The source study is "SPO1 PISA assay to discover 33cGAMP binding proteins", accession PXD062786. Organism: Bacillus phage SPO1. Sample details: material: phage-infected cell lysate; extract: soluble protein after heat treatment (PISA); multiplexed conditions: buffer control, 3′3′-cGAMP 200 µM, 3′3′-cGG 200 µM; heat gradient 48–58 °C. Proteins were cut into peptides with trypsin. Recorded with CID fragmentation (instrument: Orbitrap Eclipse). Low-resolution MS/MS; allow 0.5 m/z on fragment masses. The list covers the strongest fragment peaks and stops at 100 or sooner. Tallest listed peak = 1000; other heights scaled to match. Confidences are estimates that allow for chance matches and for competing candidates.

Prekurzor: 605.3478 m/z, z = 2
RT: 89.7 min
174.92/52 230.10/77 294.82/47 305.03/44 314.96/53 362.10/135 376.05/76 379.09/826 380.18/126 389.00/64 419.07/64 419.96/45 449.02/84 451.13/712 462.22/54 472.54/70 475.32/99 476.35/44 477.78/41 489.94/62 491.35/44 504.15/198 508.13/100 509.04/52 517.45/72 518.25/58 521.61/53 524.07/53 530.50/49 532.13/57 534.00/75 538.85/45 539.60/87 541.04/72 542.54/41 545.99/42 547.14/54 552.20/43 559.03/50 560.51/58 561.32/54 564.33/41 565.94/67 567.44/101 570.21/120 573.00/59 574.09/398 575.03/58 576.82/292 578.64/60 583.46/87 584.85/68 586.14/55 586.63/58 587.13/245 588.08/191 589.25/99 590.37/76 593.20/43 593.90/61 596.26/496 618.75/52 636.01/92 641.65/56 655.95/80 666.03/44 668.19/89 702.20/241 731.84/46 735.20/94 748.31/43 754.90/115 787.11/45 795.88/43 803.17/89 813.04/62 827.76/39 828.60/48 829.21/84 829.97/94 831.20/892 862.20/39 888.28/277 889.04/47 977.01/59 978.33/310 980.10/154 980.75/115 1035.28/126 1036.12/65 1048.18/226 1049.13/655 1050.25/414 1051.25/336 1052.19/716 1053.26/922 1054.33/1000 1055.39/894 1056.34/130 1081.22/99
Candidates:
  (+304.21)-GLVQEFGR	0.99
Modifications: a TMTpro tag on the N-terminus
Error: -2.3 ppm
Explained intensity: 27%
Neutral mass: 1208.681 Da
Peaks accounted for: 174.92 y1, 362.10 b1, 379.09 y3, 380.18 y3 isotope, 475.32 b2, 489.94 y4-H2O, 508.13 y4, 574.09 b3, 575.03 b3 isotope, 596.26 precursor-H2O(2+), 636.01 y5, 702.20 b4, 735.20 y6, 831.20 b5, 978.33 b6, 1035.28 b7, 1036.12 b7 isotope